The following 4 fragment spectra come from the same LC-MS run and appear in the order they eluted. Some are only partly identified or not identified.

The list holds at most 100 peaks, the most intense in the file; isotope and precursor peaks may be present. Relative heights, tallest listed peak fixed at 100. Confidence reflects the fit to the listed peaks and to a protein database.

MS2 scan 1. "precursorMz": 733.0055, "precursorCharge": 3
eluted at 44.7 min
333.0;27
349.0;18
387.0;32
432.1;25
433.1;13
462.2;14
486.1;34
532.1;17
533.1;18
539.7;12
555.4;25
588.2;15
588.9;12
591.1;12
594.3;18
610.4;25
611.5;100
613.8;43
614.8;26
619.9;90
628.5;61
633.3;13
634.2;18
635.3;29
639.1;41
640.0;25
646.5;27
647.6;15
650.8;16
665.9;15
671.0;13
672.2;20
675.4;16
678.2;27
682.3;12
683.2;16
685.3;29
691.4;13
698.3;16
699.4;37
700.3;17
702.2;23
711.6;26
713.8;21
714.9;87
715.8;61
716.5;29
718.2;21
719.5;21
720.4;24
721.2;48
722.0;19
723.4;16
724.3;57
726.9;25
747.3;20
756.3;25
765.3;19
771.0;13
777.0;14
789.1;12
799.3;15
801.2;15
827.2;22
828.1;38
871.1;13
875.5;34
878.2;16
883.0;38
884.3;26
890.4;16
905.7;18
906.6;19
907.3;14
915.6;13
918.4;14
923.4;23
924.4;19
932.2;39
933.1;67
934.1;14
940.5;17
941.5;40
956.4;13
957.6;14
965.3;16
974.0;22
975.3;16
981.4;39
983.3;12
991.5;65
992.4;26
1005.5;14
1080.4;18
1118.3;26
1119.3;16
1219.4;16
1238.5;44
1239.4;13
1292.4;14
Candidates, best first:
  NMVHPNVIC(cam)DGC(cam)NGPVVGTR with an M+1 precursor (confidence 0.25)
  N(deam)MVHPNVIC(cam)DGC(cam)NGPVVGTR (confidence 0.15)
Fragment ions under the best match: y6+ at 628.5 | b17++ at 932.2 | b16++ at 883.0 | b12++ at 699.4 | y7+ at 685.3 | y3+ at 333.0 | y12++ at 646.5 | precursor-H2O+++ at 726.9 | y4+ at 432.1 | b13++ at 756.3 | y8+ at 799.3

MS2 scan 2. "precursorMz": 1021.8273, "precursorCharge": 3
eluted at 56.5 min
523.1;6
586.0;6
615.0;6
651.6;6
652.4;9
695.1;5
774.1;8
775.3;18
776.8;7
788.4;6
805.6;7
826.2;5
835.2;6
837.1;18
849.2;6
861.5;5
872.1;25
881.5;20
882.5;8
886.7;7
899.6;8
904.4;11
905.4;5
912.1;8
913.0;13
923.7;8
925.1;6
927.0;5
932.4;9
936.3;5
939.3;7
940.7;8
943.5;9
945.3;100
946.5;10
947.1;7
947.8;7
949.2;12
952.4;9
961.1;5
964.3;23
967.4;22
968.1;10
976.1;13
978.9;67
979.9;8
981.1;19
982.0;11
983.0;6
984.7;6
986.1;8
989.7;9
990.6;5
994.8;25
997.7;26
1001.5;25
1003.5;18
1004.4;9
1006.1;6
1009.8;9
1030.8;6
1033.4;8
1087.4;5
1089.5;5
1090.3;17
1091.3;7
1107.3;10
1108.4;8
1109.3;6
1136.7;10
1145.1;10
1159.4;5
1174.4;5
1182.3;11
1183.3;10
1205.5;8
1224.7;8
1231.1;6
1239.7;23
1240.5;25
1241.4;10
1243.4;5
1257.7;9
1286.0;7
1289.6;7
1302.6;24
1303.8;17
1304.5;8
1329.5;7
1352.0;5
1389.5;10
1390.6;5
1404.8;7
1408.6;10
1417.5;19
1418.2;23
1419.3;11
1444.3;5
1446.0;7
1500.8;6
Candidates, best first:
  Q(deam)TPEEPPKEAPPEDQSPTAEEPTGIFLK (confidence 0.65)
  QTPEEPPKEAPPEDQ(deam)SPTAEEPTGIFLK (confidence 0.10)
  QTPEEPPKEAPPEDQSPTAEEPTGIFLK with an M+1 precursor (confidence 0.10)
Fragment ions under the best match: y26+++ at 945.3 | y18++ or y27+++ at 978.9 | y12+ or b12+ at 1302.6 | y23++ at 1239.7 | y16++ or b16++ at 881.5 | y26++ at 1417.5 | y7+ at 775.3 | b10-H2O+ at 1090.3 | y8+ at 904.4 | b21++ at 1145.1 | y13+ at 1389.5 | b14++ at 774.1 | y11+ or b11+ at 1205.5 | y9+ at 1033.4 | b5+ at 586.0 | y13+ M+1 at 1390.6 | y8+ M+1 at 905.4

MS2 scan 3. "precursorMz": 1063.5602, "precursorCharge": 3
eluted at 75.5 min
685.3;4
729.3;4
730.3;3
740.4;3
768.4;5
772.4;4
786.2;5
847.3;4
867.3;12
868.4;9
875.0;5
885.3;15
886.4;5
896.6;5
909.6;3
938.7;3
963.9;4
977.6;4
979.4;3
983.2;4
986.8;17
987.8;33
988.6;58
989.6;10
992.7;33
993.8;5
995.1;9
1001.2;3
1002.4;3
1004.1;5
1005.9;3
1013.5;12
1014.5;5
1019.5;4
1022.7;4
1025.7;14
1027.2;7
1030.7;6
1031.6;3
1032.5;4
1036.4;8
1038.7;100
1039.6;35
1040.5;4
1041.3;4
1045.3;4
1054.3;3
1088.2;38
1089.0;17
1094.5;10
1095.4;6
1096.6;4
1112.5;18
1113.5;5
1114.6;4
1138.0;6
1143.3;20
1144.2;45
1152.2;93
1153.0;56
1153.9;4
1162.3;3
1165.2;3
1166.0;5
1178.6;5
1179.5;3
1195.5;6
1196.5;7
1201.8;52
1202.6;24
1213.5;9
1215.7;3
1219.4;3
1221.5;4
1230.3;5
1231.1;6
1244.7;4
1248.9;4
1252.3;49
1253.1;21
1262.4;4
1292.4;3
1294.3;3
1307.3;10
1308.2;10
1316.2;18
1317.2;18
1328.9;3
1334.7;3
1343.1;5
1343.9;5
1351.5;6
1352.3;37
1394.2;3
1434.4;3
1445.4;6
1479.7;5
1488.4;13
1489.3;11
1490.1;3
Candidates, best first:
  IVSGEAQTVQVTPENLQDFVGKPVFTVER with an M+1 precursor (confidence 0.90)
Calculated monoisotopic mass: 3186.6561 Da
Fragment ions: y18++ at 1038.7 | y20++ at 1152.2 | y21++ at 1201.8 | y22++ at 1252.3 | y19++ at 1088.2 | y27+++ at 992.7 | y17++ at 987.8 | y23++ at 1316.2 | b11+ at 1112.5 | b9+ at 885.3 | y28+++ at 1025.7 | y27++ at 1488.4 | b10+ at 1013.5 | b9-H2O+ at 867.3 | b11-H2O+ at 1094.5 | y23-H2O++ at 1307.3 | b12+ at 1213.5 | b9+ M+1 at 886.4 | b7+ at 685.3 | y9+ at 1032.5

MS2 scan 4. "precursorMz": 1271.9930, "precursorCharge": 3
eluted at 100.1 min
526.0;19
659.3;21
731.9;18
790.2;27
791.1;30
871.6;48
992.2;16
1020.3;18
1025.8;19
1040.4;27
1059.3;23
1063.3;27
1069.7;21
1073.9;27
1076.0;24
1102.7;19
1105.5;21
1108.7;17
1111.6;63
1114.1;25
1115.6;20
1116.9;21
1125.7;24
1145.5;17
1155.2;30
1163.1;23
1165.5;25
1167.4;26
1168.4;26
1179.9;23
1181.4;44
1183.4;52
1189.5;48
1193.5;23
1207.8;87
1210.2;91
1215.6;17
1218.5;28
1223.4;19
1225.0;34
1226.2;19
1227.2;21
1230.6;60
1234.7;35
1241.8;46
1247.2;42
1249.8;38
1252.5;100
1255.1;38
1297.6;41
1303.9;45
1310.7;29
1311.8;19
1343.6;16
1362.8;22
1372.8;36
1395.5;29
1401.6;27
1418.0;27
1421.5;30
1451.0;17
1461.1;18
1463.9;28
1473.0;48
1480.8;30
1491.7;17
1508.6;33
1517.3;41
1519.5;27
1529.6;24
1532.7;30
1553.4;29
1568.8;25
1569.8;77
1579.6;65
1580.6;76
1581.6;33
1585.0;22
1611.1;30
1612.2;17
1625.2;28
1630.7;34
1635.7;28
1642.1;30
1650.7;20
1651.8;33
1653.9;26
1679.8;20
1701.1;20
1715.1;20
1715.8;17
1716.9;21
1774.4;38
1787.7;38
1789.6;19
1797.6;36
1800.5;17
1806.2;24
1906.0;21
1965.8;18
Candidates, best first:
  VWVN(deam)GNKPGFIQFLGETQFAPGQWAGIVLDEPIGK (confidence 0.40)
  VWVNGNKPGFIQ(deam)FLGETQFAPGQWAGIVLDEPIGK (confidence 0.10)
  VWVNGN(deam)KPGFIQFLGETQFAPGQWAGIVLDEPIGK (confidence 0.05)
  VWVNGNKPGFIQFLGETQ(deam)FAPGQWAGIVLDEPIGK (confidence 0.05)
Fragment ions under the best match: b29-H2O++ at 1569.8 | y15+ M+1 at 1580.6 | y15+ at 1579.6 | y11+ at 1111.6 | b27++ at 1473.0 | y12+ at 1297.6 | b16+ at 1787.7 | y28++ at 1508.6 | y10+ at 1040.4 | b33++ at 1806.2 | y31+++ at 1105.5 | y32++ at 1715.1 | y16+ at 1650.7 | b31++ at 1701.1 | y5-NH3+ at 526.0

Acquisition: The protease used was trypsin. Frag. method: CID. Fragment m/z values are accurate only to about 0.5.